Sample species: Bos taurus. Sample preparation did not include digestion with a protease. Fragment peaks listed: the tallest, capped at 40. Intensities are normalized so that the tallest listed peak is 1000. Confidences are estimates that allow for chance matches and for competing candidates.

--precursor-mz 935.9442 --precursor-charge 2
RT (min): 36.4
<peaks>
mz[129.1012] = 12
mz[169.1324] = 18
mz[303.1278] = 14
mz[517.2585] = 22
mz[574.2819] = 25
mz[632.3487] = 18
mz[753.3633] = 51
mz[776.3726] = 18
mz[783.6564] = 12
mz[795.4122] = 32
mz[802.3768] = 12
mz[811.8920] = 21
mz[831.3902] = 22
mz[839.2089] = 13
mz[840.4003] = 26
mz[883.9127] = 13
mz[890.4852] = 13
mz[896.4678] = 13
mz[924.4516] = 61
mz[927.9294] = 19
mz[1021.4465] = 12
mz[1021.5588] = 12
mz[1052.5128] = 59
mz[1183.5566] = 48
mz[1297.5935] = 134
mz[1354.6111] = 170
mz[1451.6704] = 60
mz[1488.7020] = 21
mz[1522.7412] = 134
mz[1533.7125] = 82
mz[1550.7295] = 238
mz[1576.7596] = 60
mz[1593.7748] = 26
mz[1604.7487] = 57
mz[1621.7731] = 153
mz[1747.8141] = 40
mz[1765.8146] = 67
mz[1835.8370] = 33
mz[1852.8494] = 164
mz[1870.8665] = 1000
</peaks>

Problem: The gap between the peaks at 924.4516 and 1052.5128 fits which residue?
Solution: The peaks are 128.0612 apart, matching glutamine (Q) with residue mass 128.0586.

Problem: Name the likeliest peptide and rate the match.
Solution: {"AERKFYEQMNGPVAGSS": "almost certain"}

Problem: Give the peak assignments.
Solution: 517.26 -> y6, 574.28 -> y7 +G, 632.35 -> b5, 795.41 -> b6 +Y, 924.45 -> b7 +E, 1052.51 -> b8 +Q, 1183.56 -> b9 +M, 1297.59 -> b10 +N, 1354.61 -> b11 +G, 1451.67 -> b12 +P, 1550.73 -> b13 +V, 1621.77 -> b14 +A, 1765.81 -> b16 +GS, 303.13 -> y4-H2O, 1533.71 -> b13-NH3, 1604.75 -> b14-NH3, 802.38 -> b14-H2O^2, 831.39 -> b15-NH3^2, 1747.81 -> b16-H2O, 1522.74 -> a13, 1593.77 -> a14, 1870.87 -> precursor

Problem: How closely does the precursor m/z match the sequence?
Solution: The expected m/z is 935.9412, making the error +3.2 ppm.